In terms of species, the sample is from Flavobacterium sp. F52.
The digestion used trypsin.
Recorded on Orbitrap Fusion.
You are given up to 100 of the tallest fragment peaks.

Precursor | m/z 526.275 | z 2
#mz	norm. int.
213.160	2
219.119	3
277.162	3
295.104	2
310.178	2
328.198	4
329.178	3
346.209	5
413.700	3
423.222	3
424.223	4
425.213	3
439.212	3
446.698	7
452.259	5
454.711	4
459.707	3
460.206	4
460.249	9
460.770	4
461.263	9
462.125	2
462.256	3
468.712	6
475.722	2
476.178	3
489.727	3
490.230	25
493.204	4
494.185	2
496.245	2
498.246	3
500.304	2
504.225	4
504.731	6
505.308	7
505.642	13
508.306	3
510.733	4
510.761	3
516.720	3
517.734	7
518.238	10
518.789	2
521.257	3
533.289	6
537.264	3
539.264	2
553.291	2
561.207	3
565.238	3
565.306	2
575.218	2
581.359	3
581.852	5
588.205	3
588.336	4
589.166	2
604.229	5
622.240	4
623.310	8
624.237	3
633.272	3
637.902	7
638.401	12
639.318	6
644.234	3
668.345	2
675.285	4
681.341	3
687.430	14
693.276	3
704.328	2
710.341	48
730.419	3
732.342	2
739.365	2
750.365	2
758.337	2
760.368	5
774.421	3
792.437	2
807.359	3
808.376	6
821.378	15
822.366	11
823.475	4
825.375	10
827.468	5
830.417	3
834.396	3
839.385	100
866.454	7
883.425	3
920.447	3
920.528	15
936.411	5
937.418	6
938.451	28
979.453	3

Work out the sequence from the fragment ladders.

Precursor record: m/z 526.275 | charge 2+ | neutral mass 1050.535 Da.

Reading the y ions from the C-terminus, with water plus a proton (19.018) as the start:
y? 346.209: +327.191 = a gap (residues unknown)
y? 460.249: +114.040 = N
y? 623.310: +163.061 = Y
y? 710.341: +87.031 = S
y? 839.385: +129.044 = E
y? 938.451: +99.066 = V
Intact peptide (MH+) less the final y ion: 113.09 = L/I

b series | from N-terminus | start H+ (1.007):
b2 213.160: +212.153 = a gap that fits L/I + V (order open)
b? 834.396: +621.236 = a gap (residues unknown)
How far from the last b ion to MH+ minus water? 199.14 = a gap that fits A + K (order open)

Across the two ladders, b 834.396 to the complement of y 346.209: 128.06 = Q

Sequence with mass gaps: LVESYNQ<199.14>. L stands for leucine or isoleucine, which have the same mass.

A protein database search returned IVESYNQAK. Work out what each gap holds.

AK accounts for the 199.14 gap (calc. 199.132).
Its calculated mass is 1050.535 Da, and the precursor gives 1050.535.

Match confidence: 0.99
Ions assigned: 213.160: b2, 328.198: y3-18, 329.178: y3-17, 346.209: y3, 460.249: y4, 493.204: int SYNQ, 494.185: int ESYN, 623.310: y5, 710.341: y6, 821.378: y7-18, 822.366: y7-17, 834.396: b7, 839.385: y7, 920.447: y8-18, 938.451: y8